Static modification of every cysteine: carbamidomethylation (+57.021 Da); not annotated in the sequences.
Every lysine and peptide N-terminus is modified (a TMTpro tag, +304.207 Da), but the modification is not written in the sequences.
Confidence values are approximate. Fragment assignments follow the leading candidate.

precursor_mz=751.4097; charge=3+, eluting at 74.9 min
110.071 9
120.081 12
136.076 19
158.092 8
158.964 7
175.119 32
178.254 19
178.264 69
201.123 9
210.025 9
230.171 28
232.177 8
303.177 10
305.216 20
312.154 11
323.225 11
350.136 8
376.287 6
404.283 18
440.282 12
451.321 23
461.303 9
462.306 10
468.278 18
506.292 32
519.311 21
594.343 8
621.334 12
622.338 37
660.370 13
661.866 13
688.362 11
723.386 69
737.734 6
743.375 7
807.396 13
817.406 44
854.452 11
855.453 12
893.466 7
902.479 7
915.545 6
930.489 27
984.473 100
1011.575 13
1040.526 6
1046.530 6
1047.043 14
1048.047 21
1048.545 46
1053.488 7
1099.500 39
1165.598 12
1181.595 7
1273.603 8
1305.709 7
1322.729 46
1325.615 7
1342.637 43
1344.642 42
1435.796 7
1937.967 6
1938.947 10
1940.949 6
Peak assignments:
ion	m/z
Y immonium	136.076
y1-NH3	158.092
y1	175.119
whole tag	305.216
internal PVD	312.154
internal GYE	350.136
a1	440.282
b1	468.278
y5²⁺	506.292
a3	660.370
y8²⁺	661.866
b3	688.362
b4	817.406
y11-H2O²⁺	855.453
b5	930.489
y5	1011.575
y8-NH3	1305.709
y8	1322.729
y9	1435.796
ID: YGYEIPVDMLCKR [99%]
Elemental formula: C89[13C]14H164N20[15N]4O27S2
Mass error: +3.7 ppm
Backbone bonds with an ion: 6 of 12
Measured neutral mass: 2251.207 Da
Order taken from the database: G2-Y3, P6-D8, M9-K12

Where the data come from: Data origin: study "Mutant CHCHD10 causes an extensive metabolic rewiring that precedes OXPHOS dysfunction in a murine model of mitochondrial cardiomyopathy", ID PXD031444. Sample source (organism): Mus musculus. Recorded for this sample: material: heart. The peptides come from proteins digested with trypsin. Instrument: Orbitrap Fusion Lumos (fragmentation by HCD).